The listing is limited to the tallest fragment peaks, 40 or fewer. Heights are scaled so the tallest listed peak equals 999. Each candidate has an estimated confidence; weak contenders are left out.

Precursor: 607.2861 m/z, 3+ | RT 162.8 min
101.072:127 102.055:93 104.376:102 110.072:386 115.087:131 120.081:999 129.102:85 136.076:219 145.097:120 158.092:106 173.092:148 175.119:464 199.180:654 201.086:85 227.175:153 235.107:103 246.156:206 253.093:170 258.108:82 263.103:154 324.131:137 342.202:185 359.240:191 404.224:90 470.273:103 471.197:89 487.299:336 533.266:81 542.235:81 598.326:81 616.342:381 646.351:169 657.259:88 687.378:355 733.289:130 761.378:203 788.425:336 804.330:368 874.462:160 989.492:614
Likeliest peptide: FDFAHDAPMTAEQIAR
P(correct): 99%
Modified residues: none
Elemental formula: C80H118N22O25S
Calculated monoisotopic mass: 1818.8359 Da
Mass error: +0.3 ppm
Neutral mass: 1818.836 Da
Residues the ladder does not order: F1-D2, F3-D6, P8-M9
Fragment ions:
101.072 127 Imm-Q
102.055 93 Imm-E
104.376 102 none
110.072 386 Imm-H
115.087 131 none
120.081 999 Imm-F
129.102 85 none
136.076 219 none
145.097 120 int TA-CO
158.092 106 y1-NH3
173.092 148 int TA
175.119 464 y1
199.180 654 none
201.086 85 int AE
227.175 153 none
235.107 103 a2
246.156 206 y2
253.093 170 int HD
258.108 82 int EQ
263.103 154 b2
324.131 137 int AHD
342.202 185 none
359.240 191 y3
404.224 90 none
470.273 103 y4-NH3
471.197 89 int DFAH
487.299 336 y4
533.266 81 none
542.235 81 none
598.326 81 y5-H2O
616.342 381 y5
646.351 169 none
657.259 88 none
687.378 355 y6
733.289 130 b6
761.378 203 none
788.425 336 y7
804.330 368 b7
874.462 160 none
989.492 614 none

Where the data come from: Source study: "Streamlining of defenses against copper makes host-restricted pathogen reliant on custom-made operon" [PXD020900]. The sample comes from Bordetella bronchiseptica. The study examines how Bordetella species cope with copper excess. Bacteria grown in Stainer-Scholte medium with or without 2 mM CuSO4 were analysed by shotgun proteomics of soluble and insoluble fractions to find copper-induced proteins. Experimental condition: material: cells; medium: Stainer-Scholte medium. Proteins were subjected to digestion with trypsin. The measurements were made on Q Exactive.